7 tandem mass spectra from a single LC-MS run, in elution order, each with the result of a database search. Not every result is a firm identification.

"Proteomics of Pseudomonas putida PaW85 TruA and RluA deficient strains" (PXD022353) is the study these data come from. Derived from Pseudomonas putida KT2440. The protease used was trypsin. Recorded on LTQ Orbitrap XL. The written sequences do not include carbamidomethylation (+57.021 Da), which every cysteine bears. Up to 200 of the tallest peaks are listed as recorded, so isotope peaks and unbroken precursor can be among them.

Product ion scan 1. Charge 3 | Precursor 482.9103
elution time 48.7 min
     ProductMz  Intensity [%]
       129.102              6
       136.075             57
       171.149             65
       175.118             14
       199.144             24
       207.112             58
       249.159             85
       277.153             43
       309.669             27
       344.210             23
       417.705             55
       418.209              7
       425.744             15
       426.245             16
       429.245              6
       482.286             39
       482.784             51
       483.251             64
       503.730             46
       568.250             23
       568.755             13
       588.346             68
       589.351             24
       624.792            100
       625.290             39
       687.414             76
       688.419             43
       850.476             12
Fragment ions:
175.118,y1
309.669,y5++
417.705,y7++
503.730,y9++
568.250,y10++
624.792,y11++
199.144,b2
171.149,a2
418.209,y7++ isotope
568.755,y10++ isotope
625.290,y11++ isotope
Peptide: VVLEGN[Deamidated]TDERGTR
Est. probability: 98%
Other possibilities: -
Precursor error: -1.4 ppm | Explained intensity: 38%

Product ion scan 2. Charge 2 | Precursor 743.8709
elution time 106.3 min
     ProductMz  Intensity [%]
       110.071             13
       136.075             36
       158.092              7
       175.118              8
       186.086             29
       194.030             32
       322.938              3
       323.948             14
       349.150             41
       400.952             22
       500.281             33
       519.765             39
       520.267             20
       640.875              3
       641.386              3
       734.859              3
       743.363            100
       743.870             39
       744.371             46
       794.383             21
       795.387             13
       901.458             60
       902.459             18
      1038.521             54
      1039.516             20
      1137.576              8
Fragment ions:
175.118,y1
901.458,y8
1038.521,y9
519.765,y9++
1137.576,y10
186.086,b2
349.150,b3
158.092,a2
734.859,parent-NH3++
743.363,parent++
110.071,imm H
136.075,imm Y
520.267,y9++ isotope
743.870,parent++ isotope
744.371,parent++ 2nd isotope
902.459,y8 isotope
1039.516,y9 isotope
Peptide: NAYVHGAWNLGQR as its M+1 isotope
Est. probability: 90%
Other possibilities: -
Explained intensity: 79%

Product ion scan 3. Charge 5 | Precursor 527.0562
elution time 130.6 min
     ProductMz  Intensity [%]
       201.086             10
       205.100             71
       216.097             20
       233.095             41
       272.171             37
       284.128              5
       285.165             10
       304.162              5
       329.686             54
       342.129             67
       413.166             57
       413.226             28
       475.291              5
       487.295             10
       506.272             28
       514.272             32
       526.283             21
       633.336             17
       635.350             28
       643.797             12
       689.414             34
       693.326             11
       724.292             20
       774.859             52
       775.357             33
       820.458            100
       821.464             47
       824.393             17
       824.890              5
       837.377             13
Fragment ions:
272.171,y2
329.686,y5++
643.797,y10++
693.326,y11++
774.859,y12++
824.393,y13++
285.165,b2
413.226,b3
514.272,b4
775.357,y12++ isotope
824.890,y13++ isotope
Peptide: RQQTPADWVYVNHFDDTREPR as its M+1 isotope
Est. probability: 90%
Other possibilities: -
Explained intensity: 33%

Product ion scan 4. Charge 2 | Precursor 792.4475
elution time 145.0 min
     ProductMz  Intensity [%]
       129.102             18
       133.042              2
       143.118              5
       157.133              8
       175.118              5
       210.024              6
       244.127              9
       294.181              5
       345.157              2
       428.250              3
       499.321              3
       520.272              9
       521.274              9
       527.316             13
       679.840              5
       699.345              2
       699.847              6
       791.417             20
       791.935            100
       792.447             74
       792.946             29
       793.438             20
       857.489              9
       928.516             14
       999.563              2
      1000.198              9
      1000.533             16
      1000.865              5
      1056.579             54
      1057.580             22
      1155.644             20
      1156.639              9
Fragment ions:
175.118,y1
857.489,y8
928.516,y9
999.563,y10
1056.579,y11
1155.644,y12
244.127,b2
428.250,b4
527.316,b5
520.272,y11-NH3++
499.321,a5
1057.580,y11 isotope
1156.639,y12 isotope
Peptide: KDALVGAAAVVEAVNR as its M+1 isotope
Est. probability: 85%
Other possibilities: another sequence or form (15%)
Explained intensity: 33%

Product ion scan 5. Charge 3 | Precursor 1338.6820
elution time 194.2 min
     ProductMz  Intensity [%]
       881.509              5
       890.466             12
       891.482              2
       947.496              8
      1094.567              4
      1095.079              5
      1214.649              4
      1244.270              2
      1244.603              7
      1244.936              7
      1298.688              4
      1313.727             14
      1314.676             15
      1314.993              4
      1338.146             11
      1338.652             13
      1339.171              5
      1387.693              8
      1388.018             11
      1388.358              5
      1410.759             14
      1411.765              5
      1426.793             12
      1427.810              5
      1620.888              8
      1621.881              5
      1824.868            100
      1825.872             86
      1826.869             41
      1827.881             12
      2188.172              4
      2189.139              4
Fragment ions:
947.496,y9
2188.172,y21
Peptide: LHEDNPDPKTELAYTTPFELLVAVTLSAQSTDVGVNK as its M+1 isotope
Est. probability: 50%
Other possibilities: another sequence or form (50%)

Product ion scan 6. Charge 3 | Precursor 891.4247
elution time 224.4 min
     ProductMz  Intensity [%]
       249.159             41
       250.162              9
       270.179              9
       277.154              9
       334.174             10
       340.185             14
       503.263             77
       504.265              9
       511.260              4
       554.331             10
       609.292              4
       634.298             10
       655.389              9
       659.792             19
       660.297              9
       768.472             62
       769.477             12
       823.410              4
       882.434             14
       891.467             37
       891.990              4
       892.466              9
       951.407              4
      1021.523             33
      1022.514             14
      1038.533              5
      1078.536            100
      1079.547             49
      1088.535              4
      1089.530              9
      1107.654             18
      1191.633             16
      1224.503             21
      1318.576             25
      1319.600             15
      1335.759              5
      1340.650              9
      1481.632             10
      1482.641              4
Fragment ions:
609.292,y5
823.410,y7
1021.523,y9
511.260,y9++
1078.536,y10
1191.633,y11
1318.576,b11
659.792,b11++
1481.632,b12
334.174,internal-YIG
660.297,b11++ isotope
1079.547,y10 isotope
1482.641,b12 isotope
Peptide: APTVHFYNWSDYIGPTTLADFEK
Est. probability: 90%
Other possibilities: -
Precursor error: -2.7 ppm | Explained intensity: 40%

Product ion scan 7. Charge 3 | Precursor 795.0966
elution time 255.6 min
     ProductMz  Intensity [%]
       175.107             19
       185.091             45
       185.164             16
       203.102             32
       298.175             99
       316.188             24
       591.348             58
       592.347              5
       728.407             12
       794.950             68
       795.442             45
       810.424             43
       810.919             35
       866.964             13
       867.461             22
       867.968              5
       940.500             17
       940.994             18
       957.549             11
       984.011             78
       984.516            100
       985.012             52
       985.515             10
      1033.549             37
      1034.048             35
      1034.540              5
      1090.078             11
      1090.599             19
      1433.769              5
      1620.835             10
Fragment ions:
591.348,y5
728.407,y6
957.549,y8
1433.769,y12
810.424,y14++
866.964,y15++
940.500,y16++
984.011,y17++
1033.549,y18++
203.102,b2
316.188,b3
185.091,b2-H2O
298.175,b3-H2O
175.107,a2
592.347,y5 isotope
810.919,y14++ isotope
867.461,y15++ isotope
867.968,y15++ 2nd isotope
940.994,y16++ isotope
984.516,y17++ isotope
985.012,y17++ 2nd isotope
985.515,y17++ 3rd isotope
1034.048,y18++ isotope
Peptide: TTLVSFLGEFESITKHPFLSK as its M+2 isotope
Est. probability: 99%
Other possibilities: -
Explained intensity: 82%